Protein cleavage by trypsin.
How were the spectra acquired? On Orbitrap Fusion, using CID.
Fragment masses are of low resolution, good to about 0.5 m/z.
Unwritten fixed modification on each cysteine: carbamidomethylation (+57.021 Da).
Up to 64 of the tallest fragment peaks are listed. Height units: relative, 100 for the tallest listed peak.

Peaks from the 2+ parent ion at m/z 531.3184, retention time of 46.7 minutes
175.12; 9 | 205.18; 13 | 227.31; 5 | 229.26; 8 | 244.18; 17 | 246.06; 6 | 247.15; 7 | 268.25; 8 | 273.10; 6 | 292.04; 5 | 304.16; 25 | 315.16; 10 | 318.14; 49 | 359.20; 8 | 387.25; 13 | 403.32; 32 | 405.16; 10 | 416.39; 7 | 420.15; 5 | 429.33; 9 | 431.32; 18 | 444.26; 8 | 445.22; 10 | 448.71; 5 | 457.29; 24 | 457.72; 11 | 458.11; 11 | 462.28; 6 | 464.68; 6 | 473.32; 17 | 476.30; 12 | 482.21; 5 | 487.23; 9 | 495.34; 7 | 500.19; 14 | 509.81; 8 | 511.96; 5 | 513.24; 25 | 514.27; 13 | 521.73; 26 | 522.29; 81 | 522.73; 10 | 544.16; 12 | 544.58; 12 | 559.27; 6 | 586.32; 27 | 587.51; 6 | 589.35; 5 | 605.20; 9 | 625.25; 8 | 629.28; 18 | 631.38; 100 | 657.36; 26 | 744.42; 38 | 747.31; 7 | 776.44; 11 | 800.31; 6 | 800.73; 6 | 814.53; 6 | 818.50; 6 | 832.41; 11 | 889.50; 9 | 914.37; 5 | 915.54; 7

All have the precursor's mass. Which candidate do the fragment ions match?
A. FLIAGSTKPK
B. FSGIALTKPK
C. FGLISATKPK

FGLISATKPK, candidate C. Matched b and y ions per candidate: 9 for A, 13 for B and 16 for C.

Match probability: 99%
Fragment annotation:
ion	m/z
y(6)+	631.38
precursor-H2O++	522.29
b(3)+	318.14
y(7)+	744.42
a(4)+	403.32
b(4)+	431.32
y(4)+	473.32
y(2)+	244.18
b(2)+	205.18
y(8)++	429.33
b(9)+	915.54
b(8)+	818.50
b(6)+	589.35